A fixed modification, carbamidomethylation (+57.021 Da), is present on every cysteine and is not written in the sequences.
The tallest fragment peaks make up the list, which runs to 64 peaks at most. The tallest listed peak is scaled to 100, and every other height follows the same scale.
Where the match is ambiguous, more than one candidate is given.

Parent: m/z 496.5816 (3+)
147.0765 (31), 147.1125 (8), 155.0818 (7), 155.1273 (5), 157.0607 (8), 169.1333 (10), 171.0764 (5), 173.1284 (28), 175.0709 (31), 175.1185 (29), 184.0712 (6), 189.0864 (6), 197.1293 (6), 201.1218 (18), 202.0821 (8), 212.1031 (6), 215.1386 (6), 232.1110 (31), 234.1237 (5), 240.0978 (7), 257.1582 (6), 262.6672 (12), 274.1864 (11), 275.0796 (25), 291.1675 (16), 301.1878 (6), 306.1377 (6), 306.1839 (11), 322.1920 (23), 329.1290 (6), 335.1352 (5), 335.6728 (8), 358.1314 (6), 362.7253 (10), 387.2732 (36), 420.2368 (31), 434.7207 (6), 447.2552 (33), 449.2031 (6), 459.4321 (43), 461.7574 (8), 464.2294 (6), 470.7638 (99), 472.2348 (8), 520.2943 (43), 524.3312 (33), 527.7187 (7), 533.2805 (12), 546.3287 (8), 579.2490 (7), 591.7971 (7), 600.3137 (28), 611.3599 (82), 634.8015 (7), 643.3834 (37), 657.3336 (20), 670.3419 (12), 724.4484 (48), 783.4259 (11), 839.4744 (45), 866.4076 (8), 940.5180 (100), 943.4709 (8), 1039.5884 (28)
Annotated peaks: 147.08 (a2), 157.06 (b2-H2O), 173.13 (internal-VT-CO), 175.07 (b2), 175.12 (y1), 184.07 (internal-SN-H2O), 201.12 (internal-VT), 202.08 (internal-SN), 257.16 (y2-NH3), 262.67 (y4 2+), 274.19 (y2), 275.08 (internal-NC), 306.18 (y5 2+), 362.73 (y6 2+), 387.27 (y3), 420.24 (y7 2+), 461.76 (y8-H2O 2+), 470.76 (y8 2+), 520.29 (y9 2+), 524.33 (y4), 591.80 (y10-NH3 2+), 600.31 (y10 2+), 611.36 (y5), 657.33 (y11 2+), 724.45 (y6), 839.47 (y7), 940.52 (y8), 1039.59 (y9)
Candidate sequences:
  SSNCVTDISHLVR (0.99)
Modifications: only the fixed ones
Theoretical neutral mass: 1486.7198 Da
Explained intensity: 68%
Backbone bonds with an ion: 11 of 12
Source protein: Nuclear autoantigenic sperm protein (NASP, P49321)
Residues: 705-717
Organism: Homo sapiens
Order not shown by the fragments: none

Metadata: Species of origin: Homo sapiens. Experimental condition: strain: U2OS; material: whole cell lysate; method: SILAC (light vs heavy arginine), Q Exactive Top10 DDA. Fragment ions were generated by HCD.